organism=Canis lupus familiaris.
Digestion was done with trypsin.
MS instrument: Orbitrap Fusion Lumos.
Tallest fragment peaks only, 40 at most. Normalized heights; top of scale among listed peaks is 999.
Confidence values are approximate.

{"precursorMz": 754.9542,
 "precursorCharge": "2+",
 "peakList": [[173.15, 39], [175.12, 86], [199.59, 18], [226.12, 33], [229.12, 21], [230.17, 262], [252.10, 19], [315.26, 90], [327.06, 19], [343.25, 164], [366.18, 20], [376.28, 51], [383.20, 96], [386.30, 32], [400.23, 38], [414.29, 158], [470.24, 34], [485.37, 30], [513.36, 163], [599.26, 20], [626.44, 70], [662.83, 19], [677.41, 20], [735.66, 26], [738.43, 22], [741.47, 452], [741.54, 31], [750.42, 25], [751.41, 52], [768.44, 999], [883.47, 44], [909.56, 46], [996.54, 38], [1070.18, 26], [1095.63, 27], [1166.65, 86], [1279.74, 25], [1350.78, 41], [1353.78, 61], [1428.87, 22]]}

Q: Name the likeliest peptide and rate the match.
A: (tmt)-LAVLDPALSPQR
Match probability: 0.99

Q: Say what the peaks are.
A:
  175.12 y1+
  226.12 internal PQ
  229.12 internal LD
  230.17 tag ion
  315.26 a1+
  343.25 b1+
  383.20 y3-NH3+
  386.30 a2+
  400.23 y3+
  414.29 b2+
  470.24 y4-NH3+
  485.37 a3+
  513.36 b3+
  626.44 b4+
  741.47 b5+
  750.42 y7-H2O+
  751.41 y7-NH3+
  768.44 y7+
  883.47 y8+
  909.56 b7+
  996.54 y9+
  1095.63 y10+
  1166.65 y11+

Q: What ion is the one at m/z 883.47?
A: Ion: y8+. m/z: 883.47. Corresponds to the last 8 residues (DPALSPQR), charge 1+.

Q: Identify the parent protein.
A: Zinc finger SWIM-type containing 8 (ZSWIM8, A0A8C0MQA9), residues 429 to 440.

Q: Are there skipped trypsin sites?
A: No missed sites.

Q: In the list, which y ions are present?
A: y1, y3, y7, y8, y9, y10 and y11.